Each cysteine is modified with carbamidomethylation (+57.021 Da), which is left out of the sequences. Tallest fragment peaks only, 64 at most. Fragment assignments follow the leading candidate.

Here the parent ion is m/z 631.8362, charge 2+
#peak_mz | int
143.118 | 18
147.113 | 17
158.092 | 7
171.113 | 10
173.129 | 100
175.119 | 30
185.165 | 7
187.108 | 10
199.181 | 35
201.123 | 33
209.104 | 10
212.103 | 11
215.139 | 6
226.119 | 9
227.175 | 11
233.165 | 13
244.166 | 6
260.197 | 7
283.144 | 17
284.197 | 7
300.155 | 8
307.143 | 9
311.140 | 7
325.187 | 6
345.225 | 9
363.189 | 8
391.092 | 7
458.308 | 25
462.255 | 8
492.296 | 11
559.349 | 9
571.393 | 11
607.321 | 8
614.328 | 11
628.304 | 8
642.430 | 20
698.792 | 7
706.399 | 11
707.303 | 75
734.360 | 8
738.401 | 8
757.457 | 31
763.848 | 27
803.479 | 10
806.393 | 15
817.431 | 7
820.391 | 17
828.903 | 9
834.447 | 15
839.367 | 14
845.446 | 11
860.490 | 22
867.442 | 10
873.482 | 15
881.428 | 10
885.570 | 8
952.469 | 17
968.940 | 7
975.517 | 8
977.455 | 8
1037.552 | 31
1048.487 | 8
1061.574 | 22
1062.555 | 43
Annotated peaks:
y1 +K 147.11
y2 +L 260.20
y5 +GEI 559.35
y7 +PF 803.48
y8 +G 860.49
y9 +D 975.52
y10 +S 1062.56
b2 +SL 201.12
a2 173.13
int GEI 300.16
Top candidate: SLSDGPFGEILK, 0.99
PTMs: none
Chemical formula: C57H91N13O19
Calculated monoisotopic mass: 1261.6554 Da
Explained intensity: 26%
Bond coverage: 7 of 11
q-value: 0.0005
From protein: Sucrose synthase 3 (SUS3, Q9M111)
Location: 63-74
Taxon: Arabidopsis thaliana
Precursor neutral mass: 1261.658 Da
Residues whose order the peaks leave open: S1-L2, P6-F7, G8-I10

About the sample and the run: The sample under study is from Arabidopsis thaliana. Freeze-dried seeds extracted in Tris/sucrose/KCl/MgCl2 buffer with cycloheximide and chloramphenicol; chloroform/methanol precipitation; tryptic digest; Oasis HLB SPE cleanup; nanoAcquity 2-D UPLC coupled to Q Exactive HF. Sample details: strain: Columbia-0; material: germinating seeds; genotype: wild type; extract: total protein, chloroform/methanol precipitation, tryptic digest. Cleavage enzyme: trypsin. Data were collected with HCD fragmentation on Q Exactive HF.